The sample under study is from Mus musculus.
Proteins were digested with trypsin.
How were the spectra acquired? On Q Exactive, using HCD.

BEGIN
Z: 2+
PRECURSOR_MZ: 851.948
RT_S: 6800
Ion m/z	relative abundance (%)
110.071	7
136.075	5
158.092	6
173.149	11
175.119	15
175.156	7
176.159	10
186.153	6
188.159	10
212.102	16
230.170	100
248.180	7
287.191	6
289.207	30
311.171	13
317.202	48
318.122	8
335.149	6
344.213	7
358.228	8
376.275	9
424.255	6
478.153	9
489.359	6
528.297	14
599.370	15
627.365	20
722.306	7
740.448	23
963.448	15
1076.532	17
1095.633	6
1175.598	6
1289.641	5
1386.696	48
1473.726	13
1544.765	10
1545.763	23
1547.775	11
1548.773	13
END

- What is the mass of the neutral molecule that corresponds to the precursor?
  It is 1701.881 Da, since (m/z − 1.00728) × 2 gives that value.

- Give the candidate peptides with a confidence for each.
  (+229.16)-SPNVLLQNLC(+57.02)C(+57.02)R 0.99

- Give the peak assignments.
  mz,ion
158.09,y1-NH3+
175.12,y1+
212.10,internal PN
230.17,whole tag
289.21,a1+
311.17,internal PNV
317.20,b1+
318.12,y2-NH3+
335.15,y2+
424.26,internal PNVL
478.15,y3-NH3+
528.30,b3+
599.37,a4+
627.37,b4+
722.31,y5+
740.45,b5+
963.45,y7+
1076.53,y8+
1095.63,b8+
1175.60,y9+
1289.64,y10+
1386.70,y11+

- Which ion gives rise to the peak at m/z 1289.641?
  What appears at m/z 1289.641 is y10+, namely the last 10 residues (NVLLQNLCCR), charge 1+.

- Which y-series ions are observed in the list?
  y1, y2, y5, y7, y8, y9, y10 and y11.